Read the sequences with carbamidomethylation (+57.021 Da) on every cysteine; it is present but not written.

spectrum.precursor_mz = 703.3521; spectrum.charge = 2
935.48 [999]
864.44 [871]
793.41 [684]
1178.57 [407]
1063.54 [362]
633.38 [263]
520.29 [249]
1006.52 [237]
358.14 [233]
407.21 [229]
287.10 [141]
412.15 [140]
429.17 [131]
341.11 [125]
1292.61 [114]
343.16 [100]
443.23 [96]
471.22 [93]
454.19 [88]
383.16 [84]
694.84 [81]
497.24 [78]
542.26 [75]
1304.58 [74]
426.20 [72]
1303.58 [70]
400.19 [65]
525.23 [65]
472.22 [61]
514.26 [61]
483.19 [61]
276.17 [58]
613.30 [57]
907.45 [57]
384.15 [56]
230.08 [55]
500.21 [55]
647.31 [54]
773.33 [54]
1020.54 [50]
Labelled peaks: 230.08 (internal ND); 276.17 (y2); 287.10 (internal NDG); 343.16 (b3); 358.14 (internal NDGA); 383.16 (b4-NH3); 400.19 (b4); 407.21 (y3); 443.23 (a5); 454.19 (b5-NH3); 471.22 (b5); 514.26 (a6); 520.29 (y4); 525.23 (b6-NH3); 542.26 (b6); 613.30 (b7); 633.38 (y5); 694.84 (p-NH3++); 773.33 (b8); 793.41 (y6); 864.44 (y7); 935.48 (y8); 1006.52 (y9); 1063.54 (y10); 1178.57 (y11); 1292.61 (y12)
Interpretation: INDGAAACLLMTR (99%)
PTMs: only the fixed ones
Molecular formula: C57H100N18O19S2
Theoretical neutral mass: 1404.6854 Da
Intensity explained: 84%
Cleavages seen: 11 of 12
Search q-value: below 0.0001
Residues whose order the peaks leave open: T12-R13

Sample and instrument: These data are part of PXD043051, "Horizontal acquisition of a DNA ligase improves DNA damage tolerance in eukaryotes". The sample is from Adineta vaga. Recorded for this sample: material: whole animal soluble protein extract. The sample was digested using trypsin. The instrument used was timsTOF Pro.